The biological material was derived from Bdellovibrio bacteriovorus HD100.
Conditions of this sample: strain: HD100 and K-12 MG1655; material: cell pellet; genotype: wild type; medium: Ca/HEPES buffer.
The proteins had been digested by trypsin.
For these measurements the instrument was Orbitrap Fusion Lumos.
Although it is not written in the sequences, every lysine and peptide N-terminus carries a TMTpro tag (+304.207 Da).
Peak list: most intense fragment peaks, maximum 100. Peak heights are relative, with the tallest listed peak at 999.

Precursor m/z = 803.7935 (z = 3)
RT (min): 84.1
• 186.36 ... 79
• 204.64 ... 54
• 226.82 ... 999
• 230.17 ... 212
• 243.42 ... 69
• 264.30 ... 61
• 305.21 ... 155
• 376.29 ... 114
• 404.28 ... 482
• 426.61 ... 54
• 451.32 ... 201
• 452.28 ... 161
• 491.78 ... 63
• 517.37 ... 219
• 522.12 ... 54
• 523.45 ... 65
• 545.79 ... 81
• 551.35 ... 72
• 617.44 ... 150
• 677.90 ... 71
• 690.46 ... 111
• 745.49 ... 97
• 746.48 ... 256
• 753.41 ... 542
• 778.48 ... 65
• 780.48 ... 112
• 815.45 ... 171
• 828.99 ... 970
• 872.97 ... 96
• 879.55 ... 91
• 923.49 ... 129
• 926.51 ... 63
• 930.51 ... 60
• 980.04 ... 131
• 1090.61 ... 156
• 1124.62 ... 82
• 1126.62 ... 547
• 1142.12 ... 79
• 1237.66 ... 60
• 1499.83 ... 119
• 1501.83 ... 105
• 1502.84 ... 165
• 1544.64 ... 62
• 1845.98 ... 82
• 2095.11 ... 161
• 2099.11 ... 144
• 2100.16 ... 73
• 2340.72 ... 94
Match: FVSDTRPYFLVSEIK
Confidence: 99%
Modifications: only the fixed ones
Elemental formula: C101[13C]14H179N21[15N]4O30
Monoisotopic mass: 2408.3601 Da
Mass error: -0.6 ppm
Cleavages seen: 7 of 14
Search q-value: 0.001
Protein: Uncharacterized protein (Bd1012, Q6MP53)
Position in protein: 520-534
Taxon: Bdellovibrio bacteriovorus
Order taken from the database: S3-D4, T5-L10, S12-E13
Peak annotations: intact tag at 305.21, y1 at 451.32, b1 at 452.28, b7-NH3^2 at 545.79, b2 at 551.35, b4 at 753.41, y4 at 780.48, b11^2 at 815.45, y11^2 at 828.99, y5 at 879.55, b13^2 at 923.49, b14^2 at 980.04, b13 at 1845.98